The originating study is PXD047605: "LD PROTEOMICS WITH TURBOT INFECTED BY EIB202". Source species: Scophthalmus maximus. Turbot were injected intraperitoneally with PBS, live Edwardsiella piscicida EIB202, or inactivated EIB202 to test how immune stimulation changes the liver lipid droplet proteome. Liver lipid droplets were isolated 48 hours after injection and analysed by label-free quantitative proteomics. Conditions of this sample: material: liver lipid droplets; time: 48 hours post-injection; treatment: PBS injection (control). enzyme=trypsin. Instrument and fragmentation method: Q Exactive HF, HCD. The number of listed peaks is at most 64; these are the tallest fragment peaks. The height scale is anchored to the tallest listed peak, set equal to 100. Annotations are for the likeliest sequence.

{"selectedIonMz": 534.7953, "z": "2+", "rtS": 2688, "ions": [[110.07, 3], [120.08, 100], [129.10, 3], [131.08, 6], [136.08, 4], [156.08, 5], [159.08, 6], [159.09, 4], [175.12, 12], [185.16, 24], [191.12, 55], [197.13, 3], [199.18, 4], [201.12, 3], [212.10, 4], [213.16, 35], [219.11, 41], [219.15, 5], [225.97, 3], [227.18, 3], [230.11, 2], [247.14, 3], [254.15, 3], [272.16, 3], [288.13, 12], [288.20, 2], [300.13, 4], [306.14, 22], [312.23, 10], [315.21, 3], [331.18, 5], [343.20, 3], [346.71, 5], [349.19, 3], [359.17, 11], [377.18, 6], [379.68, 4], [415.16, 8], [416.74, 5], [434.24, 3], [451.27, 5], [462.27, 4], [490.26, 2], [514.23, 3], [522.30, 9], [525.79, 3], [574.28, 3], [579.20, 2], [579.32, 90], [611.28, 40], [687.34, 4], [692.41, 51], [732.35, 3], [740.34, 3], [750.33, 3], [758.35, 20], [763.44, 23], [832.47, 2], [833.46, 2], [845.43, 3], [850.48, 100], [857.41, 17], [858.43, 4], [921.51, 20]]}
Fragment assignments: y1 +R = 175.12 | y2 +L = 288.20 | y3 +Y = 451.27 | y4 +A = 522.30 | y5 +G = 579.32 | y6 +L = 692.41 | y6^2 = 346.71 | y7 +A = 763.44 | y8 +S = 850.48 | y9 +A = 921.51 | b2 +FA = 219.11 | b3 +S = 306.14 | b4 +A = 377.18 | b5 +L = 490.26 | y3-NH3 = 434.24 | y8-H2O = 832.47 | y8-NH3 = 833.46 | y8-H2O^2 = 416.74 | b3-H2O = 288.13 | b4-H2O = 359.17 | a2 = 191.12 | a5 = 462.27 | p-H2O^2 = 525.79 | int AS-CO = 131.08 | int AS = 159.08 | int ASA-H2O = 212.10 | int ASA = 230.11 | int SAL-H2O = 254.15 | int SAL = 272.16 | int ASAL = 343.20 | F immonium = 120.08 | Y immonium = 136.08
Candidate: FASALGAYLR
ID confidence: 99%
Modifications: none | Theoretical neutral mass: 1067.5764 Da | Precursor mass error: -0.3 ppm | Matched intensity: 72% | Order not fixed by the main ion series: none